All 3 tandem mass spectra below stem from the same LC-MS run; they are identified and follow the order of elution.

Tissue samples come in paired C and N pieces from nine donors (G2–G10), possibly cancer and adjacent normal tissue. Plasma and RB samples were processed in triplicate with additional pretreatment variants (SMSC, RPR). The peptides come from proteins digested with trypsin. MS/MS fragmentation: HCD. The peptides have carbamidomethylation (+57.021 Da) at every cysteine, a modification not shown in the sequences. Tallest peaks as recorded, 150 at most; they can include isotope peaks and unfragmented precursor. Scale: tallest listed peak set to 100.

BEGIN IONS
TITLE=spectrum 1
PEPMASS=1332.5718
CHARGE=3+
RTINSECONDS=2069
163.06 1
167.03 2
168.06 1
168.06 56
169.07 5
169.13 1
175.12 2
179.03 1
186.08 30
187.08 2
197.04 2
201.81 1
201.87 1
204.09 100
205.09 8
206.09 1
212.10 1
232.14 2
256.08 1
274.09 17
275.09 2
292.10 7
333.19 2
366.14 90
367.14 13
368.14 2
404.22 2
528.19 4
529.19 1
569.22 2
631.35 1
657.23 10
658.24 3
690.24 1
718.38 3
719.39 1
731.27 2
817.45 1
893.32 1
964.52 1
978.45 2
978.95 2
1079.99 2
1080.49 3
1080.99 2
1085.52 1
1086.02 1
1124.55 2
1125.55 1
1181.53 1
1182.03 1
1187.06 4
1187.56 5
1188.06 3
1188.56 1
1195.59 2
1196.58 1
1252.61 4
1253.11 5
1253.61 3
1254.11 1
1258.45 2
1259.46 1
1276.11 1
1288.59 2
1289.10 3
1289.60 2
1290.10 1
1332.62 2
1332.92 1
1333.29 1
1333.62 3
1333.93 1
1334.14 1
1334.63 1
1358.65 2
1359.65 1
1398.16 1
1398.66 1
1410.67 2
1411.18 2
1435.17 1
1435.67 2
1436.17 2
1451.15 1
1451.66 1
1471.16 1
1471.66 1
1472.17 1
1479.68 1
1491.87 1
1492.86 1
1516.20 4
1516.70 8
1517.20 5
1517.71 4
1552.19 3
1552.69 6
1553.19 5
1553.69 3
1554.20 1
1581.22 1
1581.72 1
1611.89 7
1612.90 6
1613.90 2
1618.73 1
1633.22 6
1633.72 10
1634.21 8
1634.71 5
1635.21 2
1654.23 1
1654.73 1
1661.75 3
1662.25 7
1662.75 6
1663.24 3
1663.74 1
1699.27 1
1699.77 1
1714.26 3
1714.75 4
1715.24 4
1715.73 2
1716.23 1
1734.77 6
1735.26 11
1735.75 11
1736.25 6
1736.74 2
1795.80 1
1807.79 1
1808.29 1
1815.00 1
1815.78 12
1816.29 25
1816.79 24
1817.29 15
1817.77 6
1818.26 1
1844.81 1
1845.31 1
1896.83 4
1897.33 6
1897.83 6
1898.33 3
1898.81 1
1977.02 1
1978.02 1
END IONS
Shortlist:
- ITPNNNGTYACFVSNLATGR, glycosylated (about 1826 Da of glycan, composition uncertain) 90%
Fragment ions:
168.06 HexNAc-2H2O
169.07 HexNAc-2H2O isotope
175.12 y1
186.08 HexNAc-H2O
187.08 HexNAc-H2O isotope
204.09 HexNAc
205.09 HexNAc isotope
206.09 HexNAc 2nd isotope
212.10 internal-PN
232.14 y2
333.19 y3
366.14 HexHexNAc
367.14 HexHexNAc isotope
368.14 HexHexNAc 2nd isotope
404.22 y4
528.19 Hex2HexNAc
529.19 Hex2HexNAc isotope
718.38 y7
719.39 y7 isotope
817.45 y8
964.52 y9
978.45 y18 2+
978.95 y18 2+ isotope
1124.55 y10
1125.55 y10 isotope
1187.06 Y1 2+
1187.56 Y1 2+ isotope
1188.06 Y1 2+ 2nd isotope
1188.56 Y1 2+ 3rd isotope
1195.59 y11
1196.58 y11 isotope
1288.59 Y2 2+
1289.10 Y2 2+ isotope
1289.60 Y2 2+ 2nd isotope
1290.10 Y2 2+ 3rd isotope
1358.65 y12
1359.65 y12 isotope

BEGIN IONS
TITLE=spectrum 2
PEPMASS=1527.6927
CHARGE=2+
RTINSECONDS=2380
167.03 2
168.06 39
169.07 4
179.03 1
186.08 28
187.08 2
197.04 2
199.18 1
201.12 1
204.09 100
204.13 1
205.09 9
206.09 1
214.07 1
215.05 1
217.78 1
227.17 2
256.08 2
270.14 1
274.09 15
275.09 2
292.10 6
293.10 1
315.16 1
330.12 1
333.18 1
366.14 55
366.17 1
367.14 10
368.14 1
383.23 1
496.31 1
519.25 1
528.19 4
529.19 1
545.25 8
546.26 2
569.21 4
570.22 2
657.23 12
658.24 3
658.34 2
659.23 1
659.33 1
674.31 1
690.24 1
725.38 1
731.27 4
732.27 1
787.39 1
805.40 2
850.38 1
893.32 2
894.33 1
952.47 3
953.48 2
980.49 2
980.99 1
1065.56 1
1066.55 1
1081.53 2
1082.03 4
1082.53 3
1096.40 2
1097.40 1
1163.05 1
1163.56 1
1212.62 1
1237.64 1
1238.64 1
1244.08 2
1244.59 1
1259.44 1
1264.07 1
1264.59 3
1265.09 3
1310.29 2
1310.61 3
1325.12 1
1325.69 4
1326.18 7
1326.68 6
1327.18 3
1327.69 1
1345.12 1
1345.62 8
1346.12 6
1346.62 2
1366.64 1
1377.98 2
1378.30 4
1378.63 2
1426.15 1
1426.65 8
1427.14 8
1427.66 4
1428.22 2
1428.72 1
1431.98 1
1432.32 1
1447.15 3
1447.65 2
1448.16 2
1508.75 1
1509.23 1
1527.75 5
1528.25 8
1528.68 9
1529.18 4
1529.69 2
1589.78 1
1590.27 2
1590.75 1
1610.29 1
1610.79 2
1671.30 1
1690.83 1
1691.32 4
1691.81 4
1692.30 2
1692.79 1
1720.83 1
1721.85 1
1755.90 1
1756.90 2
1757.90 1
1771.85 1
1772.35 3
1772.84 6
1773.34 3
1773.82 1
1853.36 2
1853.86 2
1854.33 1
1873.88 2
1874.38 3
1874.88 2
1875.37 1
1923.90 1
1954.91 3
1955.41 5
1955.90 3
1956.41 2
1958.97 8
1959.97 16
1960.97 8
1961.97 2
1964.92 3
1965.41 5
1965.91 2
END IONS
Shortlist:
- YLGNATAIFFLPDEGK carrying about 1298 Da of N-glycan of unsettled composition 90%
Fragment ions:
168.06 HexNAc-2H2O
169.07 HexNAc-2H2O isotope
186.08 HexNAc-H2O
187.08 HexNAc-H2O isotope
204.09 HexNAc
205.09 HexNAc isotope
206.09 HexNAc 2nd isotope
315.16 y3-H2O
333.18 y3
366.14 HexHexNAc
367.14 HexHexNAc isotope
368.14 HexHexNAc 2nd isotope
528.19 Hex2HexNAc
529.19 Hex2HexNAc isotope
545.25 y5
546.26 y5 isotope
658.34 y6
787.39 b8-NH3
805.40 y7
952.47 y8
953.48 y8 isotope
1065.56 y9
1081.53 b10-NH3
1082.53 b10-NH3 isotope
1237.64 y11
1238.64 y11 isotope
1755.90 Y0
1756.90 Y0 isotope
1757.90 Y0 2nd isotope
1958.97 Y1
1959.97 Y1 isotope
1960.97 Y1 2nd isotope
1961.97 Y1 3rd isotope

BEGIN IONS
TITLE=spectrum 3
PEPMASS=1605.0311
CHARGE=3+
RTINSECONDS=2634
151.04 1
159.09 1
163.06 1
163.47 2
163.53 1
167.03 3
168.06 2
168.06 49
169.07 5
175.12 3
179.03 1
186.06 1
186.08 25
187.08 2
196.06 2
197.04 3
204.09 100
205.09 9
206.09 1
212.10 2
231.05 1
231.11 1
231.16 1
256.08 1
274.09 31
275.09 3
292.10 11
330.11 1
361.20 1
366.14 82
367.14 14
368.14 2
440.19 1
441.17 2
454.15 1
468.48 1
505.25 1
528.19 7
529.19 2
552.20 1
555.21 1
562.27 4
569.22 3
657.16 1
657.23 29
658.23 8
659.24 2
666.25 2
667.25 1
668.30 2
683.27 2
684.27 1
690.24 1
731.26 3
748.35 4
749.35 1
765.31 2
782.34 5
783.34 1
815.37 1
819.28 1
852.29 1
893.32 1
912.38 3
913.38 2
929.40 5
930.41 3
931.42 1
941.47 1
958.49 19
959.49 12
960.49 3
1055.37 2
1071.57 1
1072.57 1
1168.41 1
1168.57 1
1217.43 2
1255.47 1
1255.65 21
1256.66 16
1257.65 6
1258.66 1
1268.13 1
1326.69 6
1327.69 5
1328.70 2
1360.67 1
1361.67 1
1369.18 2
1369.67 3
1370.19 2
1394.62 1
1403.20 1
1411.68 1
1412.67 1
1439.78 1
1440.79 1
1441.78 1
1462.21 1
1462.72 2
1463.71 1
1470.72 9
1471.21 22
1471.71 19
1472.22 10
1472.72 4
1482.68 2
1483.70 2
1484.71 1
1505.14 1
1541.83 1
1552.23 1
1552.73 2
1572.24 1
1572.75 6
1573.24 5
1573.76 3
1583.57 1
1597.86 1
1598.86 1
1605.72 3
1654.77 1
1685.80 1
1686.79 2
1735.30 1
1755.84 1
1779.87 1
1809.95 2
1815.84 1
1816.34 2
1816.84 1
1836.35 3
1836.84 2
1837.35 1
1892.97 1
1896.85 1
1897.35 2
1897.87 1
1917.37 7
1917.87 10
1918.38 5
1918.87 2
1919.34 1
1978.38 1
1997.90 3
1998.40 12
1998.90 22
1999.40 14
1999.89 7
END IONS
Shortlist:
- NPNNDQVFPN(+2075.73)GTLAPSIPIWGGSWR 90%
Error: +0.2 ppm | Cleavages seen: 17 of 24 | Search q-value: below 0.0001
Fragment ions:
168.06 HexNAc-2H2O
169.07 HexNAc-2H2O isotope
175.12 y1
186.08 HexNAc-H2O
187.08 HexNAc-H2O isotope
204.09 HexNAc
205.09 HexNAc isotope
206.09 HexNAc 2nd isotope
212.10 b2
274.09 NeuAc-H2O
275.09 NeuAc-H2O isotope
292.10 NeuAc
361.20 y2
366.14 HexHexNAc
367.14 HexHexNAc isotope
368.14 HexHexNAc 2nd isotope
440.19 b4
441.17 internal-PNND
505.25 y4
528.19 Hex2HexNAc
529.19 Hex2HexNAc isotope
555.21 b5
562.27 y5
657.23 HexHexNAcNeuAc
658.23 HexHexNAcNeuAc isotope
659.24 HexHexNAcNeuAc 2nd isotope
666.25 b6-NH3
667.25 b6-NH3 isotope
668.30 internal-PNNDQV
683.27 b6
684.27 b6 isotope
748.35 y6
749.35 y6 isotope
765.31 b7-NH3
782.34 b7
783.34 b7 isotope
912.38 b8-NH3
913.38 b8-NH3 isotope
929.40 b8
930.41 b8 isotope
931.42 b8 2nd isotope
958.49 y8
959.49 y8 isotope
960.49 y8 2nd isotope
1071.57 y9
1072.57 y9 isotope
1255.65 y11
1256.66 y11 isotope
1257.65 y11 2nd isotope
1258.66 y11 3rd isotope
1326.69 y12
1327.69 y12 isotope
1328.70 y12 2nd isotope
1369.18 Y0 2+
1369.67 Y0 2+ isotope
1439.78 y13
1440.79 y13 isotope
1441.78 y13 2nd isotope
1470.72 Y1 2+
1471.21 Y1 2+ isotope
1471.71 Y1 2+ 2nd isotope
1472.22 Y1 2+ 3rd isotope
1482.68 b14
1597.86 y15
1598.86 y15 isotope
1779.87 b17